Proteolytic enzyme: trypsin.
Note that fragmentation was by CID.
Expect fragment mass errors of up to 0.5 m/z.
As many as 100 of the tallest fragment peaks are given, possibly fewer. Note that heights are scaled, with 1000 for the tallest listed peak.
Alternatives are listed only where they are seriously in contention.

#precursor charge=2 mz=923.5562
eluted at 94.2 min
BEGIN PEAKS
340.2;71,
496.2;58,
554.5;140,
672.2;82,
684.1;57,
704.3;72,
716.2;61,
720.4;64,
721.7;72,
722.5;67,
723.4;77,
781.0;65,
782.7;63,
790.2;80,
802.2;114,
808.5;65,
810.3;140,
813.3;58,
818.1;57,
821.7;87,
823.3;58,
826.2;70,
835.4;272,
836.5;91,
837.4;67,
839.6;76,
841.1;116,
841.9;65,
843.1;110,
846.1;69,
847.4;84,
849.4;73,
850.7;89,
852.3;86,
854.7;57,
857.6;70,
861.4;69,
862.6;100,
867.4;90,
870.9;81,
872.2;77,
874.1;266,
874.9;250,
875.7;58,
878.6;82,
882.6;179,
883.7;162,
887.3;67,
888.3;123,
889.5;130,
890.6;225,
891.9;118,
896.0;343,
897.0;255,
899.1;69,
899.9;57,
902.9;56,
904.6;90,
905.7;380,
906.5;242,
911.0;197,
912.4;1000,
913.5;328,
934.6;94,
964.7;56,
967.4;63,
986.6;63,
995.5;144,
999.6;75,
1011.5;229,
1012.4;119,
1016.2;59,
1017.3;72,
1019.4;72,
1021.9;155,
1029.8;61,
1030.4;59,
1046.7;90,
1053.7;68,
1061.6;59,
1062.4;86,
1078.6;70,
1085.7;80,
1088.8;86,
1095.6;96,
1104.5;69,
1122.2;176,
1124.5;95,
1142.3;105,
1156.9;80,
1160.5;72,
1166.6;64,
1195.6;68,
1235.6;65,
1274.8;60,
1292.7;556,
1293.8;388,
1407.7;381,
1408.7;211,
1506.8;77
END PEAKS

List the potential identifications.
LILVDPALVPVLDEALR
How sure: secure

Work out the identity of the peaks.
y8 at 912.4, y12 at 1292.7, y12 M+1 at 1293.8, y13 at 1407.7, y8 M+1 at 913.5, b8 at 835.4, y9 at 1011.5, y13 M+1 at 1408.7, b5 at 554.5, y9 M+1 at 1012.4, y10 at 1124.5, b9 at 934.6, b8 M+1 at 836.5, y14 at 1506.8, b3 at 340.2, y11 at 1195.6, y12-H2O at 1274.8

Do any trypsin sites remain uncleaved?
None were missed.

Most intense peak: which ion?
m/z 912.4 is y8: the last 8 residues (PVLDEALR), charge 1+.

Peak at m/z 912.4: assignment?
m/z 912.4 is assigned as y8, that is, the last 8 residues (PVLDEALR), charge 1+.

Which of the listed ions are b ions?
b3, b5, b8 and b9.